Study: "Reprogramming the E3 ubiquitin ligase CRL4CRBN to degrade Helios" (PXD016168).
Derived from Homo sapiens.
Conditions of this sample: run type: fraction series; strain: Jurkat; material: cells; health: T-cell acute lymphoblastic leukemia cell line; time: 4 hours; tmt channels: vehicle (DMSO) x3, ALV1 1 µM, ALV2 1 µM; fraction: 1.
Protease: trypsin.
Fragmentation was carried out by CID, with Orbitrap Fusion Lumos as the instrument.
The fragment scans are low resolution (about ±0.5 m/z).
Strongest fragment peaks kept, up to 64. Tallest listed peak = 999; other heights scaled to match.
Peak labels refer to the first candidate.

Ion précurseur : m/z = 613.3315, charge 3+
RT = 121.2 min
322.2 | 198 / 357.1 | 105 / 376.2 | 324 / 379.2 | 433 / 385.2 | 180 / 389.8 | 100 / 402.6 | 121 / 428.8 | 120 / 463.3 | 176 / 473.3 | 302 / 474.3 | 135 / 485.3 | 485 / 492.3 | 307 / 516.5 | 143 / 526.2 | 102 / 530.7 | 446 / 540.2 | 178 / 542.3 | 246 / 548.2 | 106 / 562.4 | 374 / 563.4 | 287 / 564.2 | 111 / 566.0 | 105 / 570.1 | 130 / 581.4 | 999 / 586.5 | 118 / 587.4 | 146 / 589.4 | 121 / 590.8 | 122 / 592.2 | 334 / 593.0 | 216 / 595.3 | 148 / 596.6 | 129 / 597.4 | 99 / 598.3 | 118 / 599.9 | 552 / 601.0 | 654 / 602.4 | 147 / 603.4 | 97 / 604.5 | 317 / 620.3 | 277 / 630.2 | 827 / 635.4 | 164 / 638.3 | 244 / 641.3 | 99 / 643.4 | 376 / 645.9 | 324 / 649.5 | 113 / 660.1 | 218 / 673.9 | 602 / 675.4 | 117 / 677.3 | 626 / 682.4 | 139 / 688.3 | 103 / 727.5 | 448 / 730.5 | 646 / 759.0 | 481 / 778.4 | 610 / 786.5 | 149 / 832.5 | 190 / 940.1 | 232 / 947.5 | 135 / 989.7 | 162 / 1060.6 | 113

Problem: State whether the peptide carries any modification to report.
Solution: Yes, modified as follows: a TMT 6/10/11-plex tag on the N-terminus and carbamidomethylation on C7.

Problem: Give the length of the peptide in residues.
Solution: The peptide has 16 residues.

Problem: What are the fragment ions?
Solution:
322.2  y2
379.2  y3
492.3  y4
563.4  y5
620.3  y6
677.3  y7
778.4  y8
389.8  y8^2+
526.2  y10^2+
598.3  y12^2+
643.4  b4
947.5  b7
1060.6  b8
530.7  b8^2+
581.4  b9^2+
638.3  b11^2+
673.9  b12^2+
759.0  b14^2+
832.5  b15^2+
601.0  b10-H2O^2+
730.5  b13^2+ or b5
564.2  y5 isotope

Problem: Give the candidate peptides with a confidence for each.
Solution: [TMT6plex]-NSVISGC[Carbamidomethyl]ITGGAIGFR (prob. 0.99)

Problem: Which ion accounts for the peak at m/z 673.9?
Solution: m/z 673.9 = b12^2+; the first 12 residues (NSVISGCITGGA), charge 2+.